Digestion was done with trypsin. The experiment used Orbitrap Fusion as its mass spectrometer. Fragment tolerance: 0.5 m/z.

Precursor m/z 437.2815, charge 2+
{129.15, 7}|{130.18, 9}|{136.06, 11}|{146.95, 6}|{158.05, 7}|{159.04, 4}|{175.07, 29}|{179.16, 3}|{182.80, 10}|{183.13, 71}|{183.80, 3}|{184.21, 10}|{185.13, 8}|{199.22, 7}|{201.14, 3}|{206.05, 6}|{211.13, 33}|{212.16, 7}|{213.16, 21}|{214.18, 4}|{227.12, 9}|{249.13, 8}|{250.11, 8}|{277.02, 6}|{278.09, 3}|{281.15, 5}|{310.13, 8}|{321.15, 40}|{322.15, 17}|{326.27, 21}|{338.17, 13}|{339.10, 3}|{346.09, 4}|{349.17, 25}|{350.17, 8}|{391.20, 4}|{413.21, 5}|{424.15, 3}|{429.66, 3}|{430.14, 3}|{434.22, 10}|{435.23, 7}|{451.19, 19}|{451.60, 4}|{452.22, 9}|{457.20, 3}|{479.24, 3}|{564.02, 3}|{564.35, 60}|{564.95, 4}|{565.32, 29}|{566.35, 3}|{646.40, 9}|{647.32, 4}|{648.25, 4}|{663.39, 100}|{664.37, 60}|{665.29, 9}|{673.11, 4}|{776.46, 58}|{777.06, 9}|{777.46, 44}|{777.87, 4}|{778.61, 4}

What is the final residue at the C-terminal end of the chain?
Arginine, i.e. R.

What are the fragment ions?
175.07: y1 +R | 338.17: y2 +Y | 451.19: y3 +I | 564.35: y4 +L | 663.39: y5 +V | 776.46: y6 +L | 211.13: b2 +PL | 310.13: b3 +V | 158.05: y1-NH3 | 321.15: y2-NH3 | 434.22: y3-NH3 | 646.40: y5-NH3 | 183.13: a2 | 136.06: imm(Y) | 647.32: y5-NH3 iso1

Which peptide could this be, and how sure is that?
PLVLIYR 0.99